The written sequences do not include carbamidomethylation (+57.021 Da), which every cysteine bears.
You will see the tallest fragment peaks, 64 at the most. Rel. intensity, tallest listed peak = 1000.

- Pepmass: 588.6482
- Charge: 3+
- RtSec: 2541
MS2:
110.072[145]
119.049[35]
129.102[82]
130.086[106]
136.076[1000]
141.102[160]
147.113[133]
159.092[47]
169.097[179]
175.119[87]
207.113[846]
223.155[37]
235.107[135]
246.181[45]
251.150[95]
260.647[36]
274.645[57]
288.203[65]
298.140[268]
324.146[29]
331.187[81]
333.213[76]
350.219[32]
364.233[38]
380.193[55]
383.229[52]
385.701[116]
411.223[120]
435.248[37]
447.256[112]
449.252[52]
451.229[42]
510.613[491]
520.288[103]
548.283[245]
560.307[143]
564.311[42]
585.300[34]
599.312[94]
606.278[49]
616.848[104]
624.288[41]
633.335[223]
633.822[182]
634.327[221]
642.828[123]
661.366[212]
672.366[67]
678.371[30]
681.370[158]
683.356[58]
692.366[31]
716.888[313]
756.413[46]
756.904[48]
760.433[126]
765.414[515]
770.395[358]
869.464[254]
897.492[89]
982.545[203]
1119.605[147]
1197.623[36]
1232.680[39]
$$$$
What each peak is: y1 at 147.113; y2 at 246.181; y3 at 333.213; y4 at 447.256; y5 at 633.335; y6 at 770.395; y6(2+) at 385.701; y7 at 869.464; y8 at 982.545; y9 at 1119.605; y9(2+) at 560.307; y10 at 1232.680; y10(2+) at 616.848; y11(2+) at 681.370; y12(2+) at 716.888; y13(2+) at 765.414; y13(3+) at 510.613; b2 at 235.107; y1-H2O at 129.102; y1-NH3 at 130.086; y11-H2O(2+) at 672.366; y13-H2O(2+) at 756.413; y13-NH3(2+) at 756.904; a2 at 207.113; int. PA-CO at 141.102; int. PA at 169.097; int. LH-CO at 223.155; int. LH at 251.150; int. PAE at 298.140; int. HW at 324.146; int. HLV at 350.219; int. LHL at 364.233; int. ELH at 380.193; int. PAEL at 411.223; int. AELH at 451.229; int. PAELH at 548.283; int. PAELHL at 661.366; immonium H at 110.072; immonium Y at 136.076; immonium W at 159.092
Ranked matches:
- AYPAELHLVHWNSVK 0.99
Calculated monoisotopic mass: 1762.9155 Da; Precursor mass error: +4.1 ppm; Backbone bonds with an ion: 13 of 14; Source protein: Carbonic anhydrase 5A, mitochondrial (CA5A, P35218); Protein's organism: Homo sapiens; Neutral mass: 1762.923 Da

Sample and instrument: Sample origin: Homo sapiens. The method of fragmentation was HCD.